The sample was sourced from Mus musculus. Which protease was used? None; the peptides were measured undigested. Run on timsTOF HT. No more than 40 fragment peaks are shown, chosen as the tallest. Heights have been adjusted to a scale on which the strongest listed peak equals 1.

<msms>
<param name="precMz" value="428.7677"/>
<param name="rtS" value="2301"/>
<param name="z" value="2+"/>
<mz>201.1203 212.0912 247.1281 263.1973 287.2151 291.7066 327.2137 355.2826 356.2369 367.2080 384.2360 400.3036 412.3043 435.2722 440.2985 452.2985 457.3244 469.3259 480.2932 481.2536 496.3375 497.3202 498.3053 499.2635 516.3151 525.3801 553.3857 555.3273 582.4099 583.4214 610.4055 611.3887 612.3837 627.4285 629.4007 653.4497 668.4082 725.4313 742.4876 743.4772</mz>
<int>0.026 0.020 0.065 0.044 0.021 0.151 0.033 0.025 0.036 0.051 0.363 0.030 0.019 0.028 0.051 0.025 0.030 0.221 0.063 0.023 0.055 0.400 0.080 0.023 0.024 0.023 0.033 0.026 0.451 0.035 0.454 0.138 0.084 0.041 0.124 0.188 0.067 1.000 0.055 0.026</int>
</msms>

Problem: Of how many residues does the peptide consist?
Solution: Peptide length = 7 residues.

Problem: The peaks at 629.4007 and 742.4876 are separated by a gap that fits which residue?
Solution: The distance between the peaks is 113.0869, which fits the residue mass of leucine or isoleucine (L/I), 113.0841.

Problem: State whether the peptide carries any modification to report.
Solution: Nope.

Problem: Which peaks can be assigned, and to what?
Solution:
247.13,y_2
356.24,a_3
367.21,b_3-NH3
384.24,b_3
469.33,a_4
480.29,b_4-NH3
497.32,b_4
498.31,internal RILD
582.41,a_5
610.41,b_5
611.39,y_5-H2O
629.40,y_5
725.43,b_6
742.49,y_6

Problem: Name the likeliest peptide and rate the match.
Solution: NLRILDL - strong

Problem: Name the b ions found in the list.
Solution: b3, b4, b5 and b6.

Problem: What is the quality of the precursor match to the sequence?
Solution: The computed m/z is 428.7662; the error is therefore +3.6 ppm.

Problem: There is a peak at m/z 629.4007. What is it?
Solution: m/z 629.4007 is assigned as y_5, that is, the last 5 residues (RILDL), charge 1+.